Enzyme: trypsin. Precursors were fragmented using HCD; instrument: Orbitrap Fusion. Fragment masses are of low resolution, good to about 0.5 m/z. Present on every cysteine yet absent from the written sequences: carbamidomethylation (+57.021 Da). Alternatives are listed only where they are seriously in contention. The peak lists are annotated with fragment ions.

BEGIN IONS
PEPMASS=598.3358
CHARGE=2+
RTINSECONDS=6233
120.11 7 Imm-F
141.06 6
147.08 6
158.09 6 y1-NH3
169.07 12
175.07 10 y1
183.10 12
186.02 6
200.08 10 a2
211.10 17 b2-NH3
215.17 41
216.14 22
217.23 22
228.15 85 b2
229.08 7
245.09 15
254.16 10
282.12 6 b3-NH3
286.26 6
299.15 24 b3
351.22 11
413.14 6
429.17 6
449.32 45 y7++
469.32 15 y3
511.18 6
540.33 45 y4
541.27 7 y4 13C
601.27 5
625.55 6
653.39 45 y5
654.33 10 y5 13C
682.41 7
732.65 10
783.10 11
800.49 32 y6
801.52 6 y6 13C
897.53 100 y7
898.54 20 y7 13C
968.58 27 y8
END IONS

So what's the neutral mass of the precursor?
M = (m/z − 1.00728) × 2 = 1194.657 Da.

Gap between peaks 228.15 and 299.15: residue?
Gap 71.00: alanine (A), residue mass 71.04.

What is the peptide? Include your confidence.
LNAPFIAFFR
Estimated confidence: 99%
Runners-up: none found

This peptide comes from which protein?
Lipoprotein (HKX05_10635, A0A7Y7QY78, Sphingomonas sanguinis), residues 187 to 196; it is shared, with other genes numbering 3.

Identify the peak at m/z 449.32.
It is y7++ at m/z 449.32: the last 7 residues (PFIAFFR), charge 2+.

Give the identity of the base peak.
That's y7 at m/z 897.53, in other words the last 7 residues (PFIAFFR), charge 1+.

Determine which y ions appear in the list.
y1, y3, y4, y5, y6, y7 and y8.